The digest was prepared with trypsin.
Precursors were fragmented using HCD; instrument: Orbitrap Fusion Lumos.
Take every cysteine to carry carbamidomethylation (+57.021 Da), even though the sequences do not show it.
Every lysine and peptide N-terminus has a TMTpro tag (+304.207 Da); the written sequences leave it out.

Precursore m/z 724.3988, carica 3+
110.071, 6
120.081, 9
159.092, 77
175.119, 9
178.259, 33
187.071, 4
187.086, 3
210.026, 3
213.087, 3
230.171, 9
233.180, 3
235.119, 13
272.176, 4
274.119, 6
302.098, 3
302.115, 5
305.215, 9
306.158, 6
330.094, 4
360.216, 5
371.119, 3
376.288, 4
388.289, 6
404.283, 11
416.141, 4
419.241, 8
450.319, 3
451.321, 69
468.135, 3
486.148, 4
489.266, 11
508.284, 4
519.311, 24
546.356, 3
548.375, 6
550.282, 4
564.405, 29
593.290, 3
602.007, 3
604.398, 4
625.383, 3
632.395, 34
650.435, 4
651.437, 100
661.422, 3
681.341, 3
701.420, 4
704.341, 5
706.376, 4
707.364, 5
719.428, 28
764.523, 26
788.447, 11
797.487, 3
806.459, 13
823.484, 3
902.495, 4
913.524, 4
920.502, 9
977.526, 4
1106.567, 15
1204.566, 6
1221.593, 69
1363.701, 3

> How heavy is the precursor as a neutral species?
Taking the proton mass 1.00728 off the m/z and then multiplying by 3 gives 2170.175 Da.

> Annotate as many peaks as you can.
m/z 451.321: y1
m/z 564.405: y2
m/z 651.437: y3
m/z 764.523: y4
m/z 404.283: b1
m/z 519.311: b2
m/z 632.395: b3
m/z 719.428: b4
m/z 806.459: b5
m/z 920.502: b6
m/z 977.526: b7
m/z 1106.567: b8
m/z 1221.593: b9
m/z 701.420: b4-18
m/z 788.447: b5-18
m/z 902.495: b6-18
m/z 1204.566: b9-17
m/z 376.288: a1
m/z 604.398: a3
m/z 187.071: int(GE)
m/z 274.119: int(DW-28)
m/z 302.098: int(GED)
m/z 302.115: int(DW)
m/z 416.141: int(NGED)
m/z 159.092: immonium W
m/z 305.215: tag ion

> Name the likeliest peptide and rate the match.
VDISSNGEDWISLK 99%

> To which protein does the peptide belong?
Neuropilin-1 (Nrp1, P97333), residues 360 to 373.